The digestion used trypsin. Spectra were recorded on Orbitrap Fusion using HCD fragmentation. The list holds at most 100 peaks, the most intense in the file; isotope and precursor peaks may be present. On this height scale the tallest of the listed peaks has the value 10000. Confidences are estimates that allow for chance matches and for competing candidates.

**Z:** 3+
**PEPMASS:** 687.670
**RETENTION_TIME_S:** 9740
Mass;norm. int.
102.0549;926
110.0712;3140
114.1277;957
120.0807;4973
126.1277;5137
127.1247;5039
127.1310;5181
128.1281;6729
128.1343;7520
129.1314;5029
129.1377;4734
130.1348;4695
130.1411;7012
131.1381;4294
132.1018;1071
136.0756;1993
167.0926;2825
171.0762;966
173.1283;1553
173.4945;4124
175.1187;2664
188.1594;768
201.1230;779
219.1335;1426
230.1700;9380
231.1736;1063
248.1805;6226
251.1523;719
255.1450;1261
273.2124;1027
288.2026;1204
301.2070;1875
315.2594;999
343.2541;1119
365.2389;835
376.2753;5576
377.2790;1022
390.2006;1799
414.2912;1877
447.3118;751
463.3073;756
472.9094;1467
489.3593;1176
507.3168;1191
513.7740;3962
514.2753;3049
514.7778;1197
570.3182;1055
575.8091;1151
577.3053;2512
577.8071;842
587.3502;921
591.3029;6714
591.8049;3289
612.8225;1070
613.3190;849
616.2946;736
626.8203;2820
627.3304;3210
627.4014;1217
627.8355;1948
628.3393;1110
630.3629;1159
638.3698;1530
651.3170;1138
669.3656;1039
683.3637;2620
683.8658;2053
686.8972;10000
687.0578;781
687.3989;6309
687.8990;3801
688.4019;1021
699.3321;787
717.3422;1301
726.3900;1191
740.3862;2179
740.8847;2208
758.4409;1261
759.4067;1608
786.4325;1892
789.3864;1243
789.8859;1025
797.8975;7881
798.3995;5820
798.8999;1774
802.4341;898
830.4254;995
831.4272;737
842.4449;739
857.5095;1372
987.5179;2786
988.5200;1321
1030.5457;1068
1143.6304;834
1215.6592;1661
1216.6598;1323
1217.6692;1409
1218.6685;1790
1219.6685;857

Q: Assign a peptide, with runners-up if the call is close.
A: [TMT6plex]-AISEELDH[Carbamidomethyl]ALNDM[Oxidation]TSI (good, 90%)

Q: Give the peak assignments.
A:
imm(E): 102.0549
imm(H): 110.0712
reporter ion: 126.1277
reporter ion: 127.1247
reporter ion: 127.1310
reporter ion: 128.1281
reporter ion: 128.1343
reporter ion: 129.1314
reporter ion: 129.1377
reporter ion: 130.1348
reporter ion: 130.1411
reporter ion: 131.1381
y1: 132.1018
y2-H2O: 201.1230
y2: 219.1335
intact tag: 230.1700
intact tag M+1: 231.1736
a1: 273.2124
b1: 301.2070
b2: 414.2912
b8++: 591.3029
b8++ M+1: 591.8049
b9++: 626.8203
b4: 630.3629
b10++: 683.3637
b10++ M+1: 683.8658
b11++: 740.3862
b11++ M+1: 740.8847
b5: 759.4067
b12-NH3++: 789.3864
b12-NH3++ M+1: 789.8859
b12++: 797.8975
b12++ M+1: 798.3995
b12++ M+2: 798.8999
b7: 987.5179
b7 M+1: 988.5200